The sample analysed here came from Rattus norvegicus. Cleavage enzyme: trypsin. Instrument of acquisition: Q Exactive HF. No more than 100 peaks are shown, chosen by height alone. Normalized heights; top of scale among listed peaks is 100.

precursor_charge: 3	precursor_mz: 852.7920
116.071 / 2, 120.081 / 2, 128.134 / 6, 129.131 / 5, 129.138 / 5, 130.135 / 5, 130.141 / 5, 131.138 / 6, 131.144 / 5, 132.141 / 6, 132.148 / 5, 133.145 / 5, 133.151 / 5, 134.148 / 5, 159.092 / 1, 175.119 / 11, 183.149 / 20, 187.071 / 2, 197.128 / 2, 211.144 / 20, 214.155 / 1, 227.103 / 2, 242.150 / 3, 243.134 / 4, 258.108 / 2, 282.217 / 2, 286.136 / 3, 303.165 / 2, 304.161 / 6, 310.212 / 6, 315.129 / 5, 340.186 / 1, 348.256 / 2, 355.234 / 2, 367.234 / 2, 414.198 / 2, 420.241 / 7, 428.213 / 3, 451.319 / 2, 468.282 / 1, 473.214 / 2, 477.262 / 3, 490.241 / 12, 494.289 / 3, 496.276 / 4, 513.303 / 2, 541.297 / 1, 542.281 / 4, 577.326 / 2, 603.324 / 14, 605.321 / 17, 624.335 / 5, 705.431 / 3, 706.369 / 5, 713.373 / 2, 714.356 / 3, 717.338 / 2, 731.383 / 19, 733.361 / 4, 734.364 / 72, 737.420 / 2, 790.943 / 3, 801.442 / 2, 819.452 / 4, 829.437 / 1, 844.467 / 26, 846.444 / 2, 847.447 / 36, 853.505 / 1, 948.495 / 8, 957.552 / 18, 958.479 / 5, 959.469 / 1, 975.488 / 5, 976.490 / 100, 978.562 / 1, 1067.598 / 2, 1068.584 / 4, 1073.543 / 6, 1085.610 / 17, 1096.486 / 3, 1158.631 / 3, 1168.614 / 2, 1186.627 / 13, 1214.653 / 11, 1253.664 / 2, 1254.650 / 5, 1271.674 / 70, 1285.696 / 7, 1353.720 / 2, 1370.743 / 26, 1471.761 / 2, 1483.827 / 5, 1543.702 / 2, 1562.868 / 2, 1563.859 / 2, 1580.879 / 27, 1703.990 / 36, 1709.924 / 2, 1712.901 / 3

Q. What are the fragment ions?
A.
y1 175.119
y2 304.161
y3 490.241
y4 603.324
y5 731.383
y6 844.467
y7 957.552
y8 1085.610
y9 1214.653
y10 1271.674
y11 1370.743
y12 1483.827
y13 1580.879
y13 2+ 790.943
y14 1709.924
b1 420.241
b2 477.262
b3 605.321
b4 734.364
b5 847.447
b6 976.490
b7 1073.543
b8 1186.627
b9 1285.696
b11 1471.761
b13 1712.901
y3-NH3 473.214
y5-H2O 713.373
y5-NH3 714.356
y8-H2O 1067.598
y8-NH3 1068.584
y10-H2O 1253.664
y10-NH3 1254.650
y11-NH3 1353.720
y13-H2O 1562.868
b4-NH3 717.338
b5-H2O 829.437
b6-H2O 958.479
b6-NH3 959.469
b8-H2O 1168.614
a3 577.326
a4 706.369
a5 819.452
a6 948.495
a8 1158.631
internal PL-CO 183.149
internal GE 187.071
internal PL 211.144
internal QL-CO 214.155
internal EP 227.103
internal QL 242.150
internal EL 243.134
internal QE 258.108
internal PLV 310.212
internal GQE 315.129
internal LEP 340.186
internal QLL 355.234
internal PLVG 367.234
internal VGEQ 414.198
internal GQEL 428.213
internal PLVGE 496.276
internal PLVGEQ 624.335
Imm-W 159.092
reporter ion 128.134
reporter ion 129.131
reporter ion 129.138
reporter ion 130.135
reporter ion 130.141
reporter ion 131.138
reporter ion 131.144
reporter ion 132.141
reporter ion 132.148
reporter ion 133.145
reporter ion 133.151
reporter ion 134.148
y13-H2O isotope 1563.859

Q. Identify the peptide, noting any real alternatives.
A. [TMTpro]-DGQELEPLVGEQLLQLWER
Match confidence: 99%

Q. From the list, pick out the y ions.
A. y1, y2, y3, y4, y5, y6, y7, y8, y9, y10, y11, y12, y13 and y14.

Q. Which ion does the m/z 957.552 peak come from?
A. mz=957.552; ion=y7; description=the last 7 residues (LLQLWER), charge 1+